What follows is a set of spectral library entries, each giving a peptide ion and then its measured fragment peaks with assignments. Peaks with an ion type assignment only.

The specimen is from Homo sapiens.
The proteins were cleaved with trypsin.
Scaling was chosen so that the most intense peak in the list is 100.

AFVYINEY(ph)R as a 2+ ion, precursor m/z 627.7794
937.380 / 100.0 <y6> | 661.235 / 70.8 <y4> | 774.321 / 28.6 <y5> | 318.180 / 25.0 <b3> | 547.185 / 23.3 <y3>
757.291 / 12.7 <y5-NH3> | 1183.503 / 12.7 <y8> | 644.206 / 10.2 <y4-NH3> | 1036.460 / 8.0 <y7> | 481.253 / 6.6 <b4>
920.360 / 6.3 <y6-NH3> | 418.146 / 3.8 <y2>
Est. probability: 99%